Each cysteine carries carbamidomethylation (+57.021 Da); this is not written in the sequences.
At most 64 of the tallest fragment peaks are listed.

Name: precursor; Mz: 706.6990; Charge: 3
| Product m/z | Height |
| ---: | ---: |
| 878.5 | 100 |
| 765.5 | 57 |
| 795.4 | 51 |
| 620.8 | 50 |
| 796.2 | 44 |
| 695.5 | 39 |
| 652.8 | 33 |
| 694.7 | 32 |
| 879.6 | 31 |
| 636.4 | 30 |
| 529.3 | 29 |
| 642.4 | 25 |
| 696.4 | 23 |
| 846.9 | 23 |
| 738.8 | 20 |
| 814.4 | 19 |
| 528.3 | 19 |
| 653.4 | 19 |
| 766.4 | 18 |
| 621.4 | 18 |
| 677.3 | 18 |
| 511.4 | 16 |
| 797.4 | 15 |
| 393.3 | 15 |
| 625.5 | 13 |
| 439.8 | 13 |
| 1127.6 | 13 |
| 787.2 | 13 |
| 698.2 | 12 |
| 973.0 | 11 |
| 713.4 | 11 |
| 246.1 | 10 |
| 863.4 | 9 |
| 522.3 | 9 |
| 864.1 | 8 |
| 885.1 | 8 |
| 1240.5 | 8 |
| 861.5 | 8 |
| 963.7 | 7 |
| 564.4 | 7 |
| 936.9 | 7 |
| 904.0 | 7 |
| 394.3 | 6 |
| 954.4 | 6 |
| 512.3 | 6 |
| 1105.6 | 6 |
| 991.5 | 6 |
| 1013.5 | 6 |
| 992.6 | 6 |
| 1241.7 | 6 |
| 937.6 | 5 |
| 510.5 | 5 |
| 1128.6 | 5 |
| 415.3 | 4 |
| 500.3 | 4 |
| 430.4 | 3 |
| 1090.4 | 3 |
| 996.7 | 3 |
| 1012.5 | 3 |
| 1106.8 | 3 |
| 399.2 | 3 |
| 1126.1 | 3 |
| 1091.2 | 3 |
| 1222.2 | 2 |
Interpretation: IDNSVLATAQNIIENEFAR
Confidence in the match: 99%
Modified residues: none
Calculated monoisotopic mass: 2117.0753 Da
Explained intensity: 64%
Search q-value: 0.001
Observed mass: 2117.075 Da
Order not fixed by the main ion series: I1-V5, A9-Q10
Annotation: y2 = 246.1, y3 = 393.3, y7 2+ = 439.8, b5-H2O = 511.4, y4 = 522.3, b5 = 529.3, b11 2+ = 564.4, b12 2+ = 620.8, y5 = 636.4, b6 = 642.4, y11 2+ = 652.8, b13 2+ = 677.3, b7 = 713.4, y13 2+ = 738.8, y6 = 765.5, y6 isotope = 766.4, y14 2+ = 795.4, b8 = 814.4, y7-NH3 = 861.5, b16 2+ = 863.4, y7 = 878.5, y7 isotope = 879.6, b18-H2O 2+ = 963.7, b18 2+ = 973.0, y8 = 991.5, b10 = 1013.5, y9 = 1105.6, y9 isotope = 1106.8, b11 = 1127.6, b11 isotope = 1128.6, b12 = 1240.5, b12 isotope = 1241.7

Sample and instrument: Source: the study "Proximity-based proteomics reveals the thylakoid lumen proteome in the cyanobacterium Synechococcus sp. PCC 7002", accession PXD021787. Organisms in this study: Synechococcus sp. and Picosynechococcus sp. PCC 7002. Sample conditions: strain: PCC 7002; material: cells; medium: A+ medium, 37 °C, continuous light; treatment: biotin-phenol 2.5 mM 30 min then H2O2 10 mM 1 min (APEX2 labelling); extract: streptavidin enrichment of biotinylated proteins, on-bead trypsin digest. Digestion was done with trypsin. Data acquired on Q Exactive HF-X. Fragment tolerance: 0.5 m/z.